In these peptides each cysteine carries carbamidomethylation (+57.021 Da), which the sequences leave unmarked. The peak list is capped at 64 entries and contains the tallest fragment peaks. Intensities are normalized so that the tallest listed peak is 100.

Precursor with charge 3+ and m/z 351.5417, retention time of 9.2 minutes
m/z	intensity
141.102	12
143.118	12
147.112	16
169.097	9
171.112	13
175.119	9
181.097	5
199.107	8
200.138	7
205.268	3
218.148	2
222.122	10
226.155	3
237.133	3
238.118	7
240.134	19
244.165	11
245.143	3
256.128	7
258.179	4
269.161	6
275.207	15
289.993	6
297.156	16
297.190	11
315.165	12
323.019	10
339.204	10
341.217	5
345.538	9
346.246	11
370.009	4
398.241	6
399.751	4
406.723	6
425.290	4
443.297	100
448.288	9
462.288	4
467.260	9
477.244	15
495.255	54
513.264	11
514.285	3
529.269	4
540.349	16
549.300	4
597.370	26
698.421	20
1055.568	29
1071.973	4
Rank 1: EKPTGPPAKK, confident
Mods: none
Chemical formula: C47H81N13O14
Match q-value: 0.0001
Taxon: Homo sapiens
Neutral mass: 1051.603 Da
Residues the ladder does not order: none
Fragment ions: 147.112 = y1; 169.097 = b3-H2O++; 171.112 = int PT-CO; 181.097 = int PT-H2O; 199.107 = int PT; 200.138 = int AK; 226.155 = int KP; 238.118 = int PTG-H2O; 240.134 = b2-H2O; 256.128 = int PTG; 258.179 = y2-NH3; 275.207 = y2; 297.190 = int PAK; 345.538 = precursor-H2O+++; 346.246 = y3; 398.241 = y8++; 425.290 = y4-H2O; 443.297 = y4; 462.288 = y9++; 495.255 = b5-H2O; 513.264 = b5; 540.349 = y5; 597.370 = y6; 698.421 = y7

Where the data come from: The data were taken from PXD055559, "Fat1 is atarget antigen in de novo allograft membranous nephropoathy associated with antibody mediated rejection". The sample was sourced from Homo sapiens. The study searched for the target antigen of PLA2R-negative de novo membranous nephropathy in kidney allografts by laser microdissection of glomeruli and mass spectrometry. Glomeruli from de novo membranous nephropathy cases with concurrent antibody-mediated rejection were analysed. Sample conditions: material: kidney allograft glomeruli (laser-microdissected, FFPE). The proteins were cleaved with trypsin. The measurements were made on Q Exactive.